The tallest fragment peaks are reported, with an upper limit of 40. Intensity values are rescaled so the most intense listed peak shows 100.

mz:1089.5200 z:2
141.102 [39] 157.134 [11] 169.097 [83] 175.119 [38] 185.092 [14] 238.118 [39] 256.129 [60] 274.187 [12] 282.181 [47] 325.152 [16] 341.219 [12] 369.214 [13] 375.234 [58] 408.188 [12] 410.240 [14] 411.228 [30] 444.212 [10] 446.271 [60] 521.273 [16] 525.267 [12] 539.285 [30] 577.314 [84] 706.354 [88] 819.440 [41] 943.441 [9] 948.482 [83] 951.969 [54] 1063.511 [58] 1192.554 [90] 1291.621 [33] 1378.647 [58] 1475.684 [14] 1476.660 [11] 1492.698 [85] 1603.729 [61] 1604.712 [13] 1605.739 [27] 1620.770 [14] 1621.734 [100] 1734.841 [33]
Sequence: TSSPAIQ(+0.98)NSVEDELEMATVR (strong); alternatively TSSPAIQNSVEDELEMATVR via the M+1 peak (very weak)
PTMs: deamidation on Q7
Share of listed intensity explained: 92%
Cleavages seen: 16 of 19
Organism: Homo sapiens
Observed mass: 2177.025 Da
Order not shown by the fragments: T1-S3, P4-A5
Matched peaks, assuming the first:
- 141.10: internal-PA-CO
- 169.10: internal-PA
- 175.12: y1+
- 185.09: internal-SP
- 238.12: internal-SPA-H2O
- 256.13: internal-SPA
- 274.19: y2+
- 282.18: internal-PAI
- 369.21: internal-SPAI
- 375.23: y3+
- 411.23: internal-PAIQ(+0.98)
- 444.21: b5+
- 446.27: y4+
- 525.27: internal-PAIQ(+0.98)N
- 539.29: b6-H2O+
- 577.31: y5+
- 706.35: y6+
- 819.44: y7+
- 943.44: y17-NH3++
- 948.48: y8+
- 951.97: y17++
- 1063.51: y9+
- 1192.55: y10+
- 1291.62: y11+
- 1378.65: y12+
- 1475.68: y13-NH3+
- 1492.70: y13+
- 1603.73: y14-H2O+
- 1604.71: y14-NH3+
- 1621.73: y14+
- 1734.84: y15+

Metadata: The sample was obtained from Homo sapiens. Proteins were proteolysed with trypsin. Peptide fragmentation: HCD.